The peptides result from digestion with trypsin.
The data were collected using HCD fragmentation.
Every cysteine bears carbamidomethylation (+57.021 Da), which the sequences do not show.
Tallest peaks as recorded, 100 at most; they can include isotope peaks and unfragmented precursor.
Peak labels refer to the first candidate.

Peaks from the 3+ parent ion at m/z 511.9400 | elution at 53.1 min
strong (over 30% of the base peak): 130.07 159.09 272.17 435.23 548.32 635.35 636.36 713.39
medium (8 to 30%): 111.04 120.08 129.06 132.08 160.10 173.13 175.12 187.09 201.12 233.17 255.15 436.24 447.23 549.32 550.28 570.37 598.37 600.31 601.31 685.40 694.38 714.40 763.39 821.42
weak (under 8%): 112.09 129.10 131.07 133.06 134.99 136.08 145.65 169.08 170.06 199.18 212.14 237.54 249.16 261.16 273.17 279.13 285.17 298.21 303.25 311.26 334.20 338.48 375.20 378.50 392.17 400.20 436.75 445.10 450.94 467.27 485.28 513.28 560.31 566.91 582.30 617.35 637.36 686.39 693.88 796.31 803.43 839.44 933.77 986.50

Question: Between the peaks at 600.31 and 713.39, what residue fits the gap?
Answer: The residue matching the gap of 113.08 is leucine or isoleucine (L/I), residue mass 113.08.

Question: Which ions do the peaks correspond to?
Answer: 175.12 y1 +R | 272.17 y2 +P | 435.23 y3 +Y | 548.32 y4 +L | 635.35 y5 +S | 821.42 y6 +W | 400.20 b3 +DQR | 600.31 b5 +IS | 713.39 b6 +L | 986.50 b8 +WS | 255.15 y2-NH3 | 617.35 y5-H2O | 803.43 y6-H2O | 582.30 b5-H2O | 685.40 a6 | 173.13 int IS-CO | 201.12 int IS | 285.17 int QR | 485.28 int QRIS | 112.09 immonium R-NH3 | 136.08 immonium Y | 159.09 immonium W | 160.10 immonium W isotope | 436.24 y3 isotope | 549.32 y4 isotope | 601.31 b5 isotope | 636.36 y5 isotope | 637.36 y5 2nd isotope | 686.39 a6 isotope | 714.40 b6 isotope

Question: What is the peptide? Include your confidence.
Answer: DQRISLWSLYPR (strong, 90%)

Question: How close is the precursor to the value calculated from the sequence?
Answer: We calculate m/z 511.9439, so the error is -7.7 ppm.

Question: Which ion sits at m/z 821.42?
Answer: m/z 821.42 is due to y6, that is, the last 6 residues (WSLYPR), charge 1+.

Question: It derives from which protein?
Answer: Guanine nucleotide-binding protein subunit beta-like protein 1 (GNB1L, Q9BYB4), residues 315 to 326.

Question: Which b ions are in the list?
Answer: b3, b5, b6 and b8.